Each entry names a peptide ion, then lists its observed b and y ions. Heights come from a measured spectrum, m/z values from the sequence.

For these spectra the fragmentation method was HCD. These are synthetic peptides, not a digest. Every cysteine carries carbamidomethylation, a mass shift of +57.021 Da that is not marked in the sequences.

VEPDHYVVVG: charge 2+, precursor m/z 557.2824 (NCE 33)
175.108 ... 800 y2;
229.118 ... 800 b2;
274.176 ... 40 y3;
371.164 ... 130 b6²⁺;
420.698 ... 140 b7²⁺;
578.257 ... 120 b5;
673.367 ... 50 y6;
741.320 ... 450 b6;
840.389 ... 1000 b7;
885.446 ... 120 y8;
939.457 ... 740 b8

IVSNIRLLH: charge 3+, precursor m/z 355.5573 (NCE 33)
156.077 ... 1000 y1;
269.161 ... 80 y2;
382.245 ... 30 y3;
383.240 ... 40 y6²⁺;
426.756 ... 80 y7²⁺;
476.290 ... 30 y8²⁺;
538.346 ... 40 y4;
651.430 ... 40 y5;
683.420 ... 50 b6;
765.473 ... 70 y6;
796.504 ... 60 b7;
852.505 ... 160 y7

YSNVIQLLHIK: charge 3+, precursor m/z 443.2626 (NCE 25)
147.113 ... 120 y1;
199.132 ... 20 y3²⁺;
251.103 ... 300 b2;
255.674 ... 40 y4²⁺;
260.197 ... 170 y2;
312.216 ... 80 y5²⁺;
365.146 ... 310 b3;
376.245 ... 80 y6²⁺;
397.256 ... 370 y3;
432.787 ... 270 y7²⁺;
464.214 ... 630 b4;
482.321 ... 170 y8²⁺;
510.340 ... 520 y4;
534.795 ... 10 b9²⁺;
539.343 ... 400 y9²⁺;
577.298 ... 160 b5;
582.859 ... 1000 y10²⁺;
623.424 ... 810 y5;
705.357 ... 90 b6;
751.482 ... 910 y6;
864.567 ... 560 y7;
963.635 ... 90 y8